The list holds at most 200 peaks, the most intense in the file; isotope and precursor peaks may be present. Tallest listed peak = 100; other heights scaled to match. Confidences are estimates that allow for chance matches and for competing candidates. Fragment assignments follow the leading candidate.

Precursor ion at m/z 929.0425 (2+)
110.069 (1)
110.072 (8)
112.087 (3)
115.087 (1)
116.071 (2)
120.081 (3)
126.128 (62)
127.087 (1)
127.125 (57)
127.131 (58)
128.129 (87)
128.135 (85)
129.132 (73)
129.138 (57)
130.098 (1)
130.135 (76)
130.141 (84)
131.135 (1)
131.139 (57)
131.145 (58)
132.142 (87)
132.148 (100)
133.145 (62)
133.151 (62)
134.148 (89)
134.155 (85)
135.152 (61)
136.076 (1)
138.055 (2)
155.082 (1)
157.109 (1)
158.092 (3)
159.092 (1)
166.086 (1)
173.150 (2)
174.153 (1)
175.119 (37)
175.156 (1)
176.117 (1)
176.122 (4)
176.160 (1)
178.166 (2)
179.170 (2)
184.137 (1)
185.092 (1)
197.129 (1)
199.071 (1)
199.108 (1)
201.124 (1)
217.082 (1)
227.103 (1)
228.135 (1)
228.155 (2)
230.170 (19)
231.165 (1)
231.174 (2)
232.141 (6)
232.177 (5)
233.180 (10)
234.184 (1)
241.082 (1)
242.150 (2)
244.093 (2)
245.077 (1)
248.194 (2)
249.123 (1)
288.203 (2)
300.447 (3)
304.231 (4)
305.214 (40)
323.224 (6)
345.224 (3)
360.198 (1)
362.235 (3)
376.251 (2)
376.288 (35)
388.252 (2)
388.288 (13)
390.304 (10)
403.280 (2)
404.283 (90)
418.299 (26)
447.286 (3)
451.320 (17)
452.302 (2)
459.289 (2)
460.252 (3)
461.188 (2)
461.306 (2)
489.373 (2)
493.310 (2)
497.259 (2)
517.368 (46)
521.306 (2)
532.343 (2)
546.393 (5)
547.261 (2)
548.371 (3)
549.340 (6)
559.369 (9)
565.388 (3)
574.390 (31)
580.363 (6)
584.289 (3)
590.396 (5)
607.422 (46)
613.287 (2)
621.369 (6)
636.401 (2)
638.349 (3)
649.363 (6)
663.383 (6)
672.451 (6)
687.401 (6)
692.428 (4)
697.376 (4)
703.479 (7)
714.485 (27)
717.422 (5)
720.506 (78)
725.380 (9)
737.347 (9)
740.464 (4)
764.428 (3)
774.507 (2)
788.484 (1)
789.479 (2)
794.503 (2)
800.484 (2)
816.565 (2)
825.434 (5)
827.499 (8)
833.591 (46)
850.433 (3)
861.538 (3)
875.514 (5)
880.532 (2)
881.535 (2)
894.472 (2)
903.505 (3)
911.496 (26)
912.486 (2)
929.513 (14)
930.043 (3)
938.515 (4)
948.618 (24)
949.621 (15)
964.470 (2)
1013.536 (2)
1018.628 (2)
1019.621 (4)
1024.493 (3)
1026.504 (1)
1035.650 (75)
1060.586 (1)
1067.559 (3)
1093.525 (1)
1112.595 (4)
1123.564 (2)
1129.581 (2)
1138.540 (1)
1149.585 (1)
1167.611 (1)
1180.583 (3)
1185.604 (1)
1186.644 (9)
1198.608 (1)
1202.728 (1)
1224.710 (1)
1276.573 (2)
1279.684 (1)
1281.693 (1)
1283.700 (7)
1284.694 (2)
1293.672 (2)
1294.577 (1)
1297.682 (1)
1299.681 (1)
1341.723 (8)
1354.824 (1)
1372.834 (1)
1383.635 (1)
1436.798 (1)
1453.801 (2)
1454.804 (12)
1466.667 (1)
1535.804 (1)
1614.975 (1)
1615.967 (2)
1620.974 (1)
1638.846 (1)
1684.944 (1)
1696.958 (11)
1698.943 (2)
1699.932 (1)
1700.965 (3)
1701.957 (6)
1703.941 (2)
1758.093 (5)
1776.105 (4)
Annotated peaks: 175.12 y_1 | 607.42 y_2 | 720.51 y_3 | 833.59 y_4 | 948.62 y_5 | 1035.65 y_6 | 1186.64 y_7 | 1283.70 y_8 | 1453.80 y_10 | 404.28 b_1 | 517.37 b_2 | 574.39 b_3 | 1024.49 b_7 | 157.11 y_1-H2O | 158.09 y_1-NH3 | 590.40 y_2-NH3 | 703.48 y_3-NH3 | 816.57 y_4-NH3 | 1018.63 y_6-NH3 | 376.29 a_1 | 489.37 a_2 | 546.39 a_3 | 127.09 int(GP-CO) | 155.08 int(GP) | 774.51 int(DILK[+304.2071]) | 112.09 immonium R-NH3 | 305.21 cleaved tag | 126.13 tag reporter | 127.13 tag reporter | 127.13 tag reporter | 128.13 tag reporter | 128.14 tag reporter | 129.13 tag reporter | 129.14 tag reporter | 130.14 tag reporter | 130.14 tag reporter | 131.14 tag reporter | 131.14 tag reporter | 131.15 tag reporter | 132.14 tag reporter | 132.15 tag reporter | 133.15 tag reporter | 133.15 tag reporter | 134.15 tag reporter | 134.16 tag reporter | 135.15 tag reporter | 176.12 y_1 isotope | 949.62 y_5 isotope | 1284.69 y_8 isotope
Best hit: [+304.2071]-VLGPC[+47.9847]SDILK[+304.2071]R
Assignment confidence: fairly confident
Molecular formula: C68[13C]14H143N17[15N]4O24S
Calculated mass: 1856.0687 Da
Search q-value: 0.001
From protein: cAMP-dependent protein kinase type I-alpha regulatory subunit (PRKAR1A, P10644)
Neutral mass: 1856.070 Da

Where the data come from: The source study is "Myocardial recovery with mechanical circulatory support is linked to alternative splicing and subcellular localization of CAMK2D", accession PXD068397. Sample: Homo sapiens. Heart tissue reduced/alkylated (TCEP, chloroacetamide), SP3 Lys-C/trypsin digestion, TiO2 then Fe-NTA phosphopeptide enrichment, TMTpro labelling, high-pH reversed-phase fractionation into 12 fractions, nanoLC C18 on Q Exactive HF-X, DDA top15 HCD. The digest was prepared with trypsin. MS/MS acquired on Q Exactive HF-X. Processing: isotope clusters collapsed and converted to charge 1; other peaks left as measured.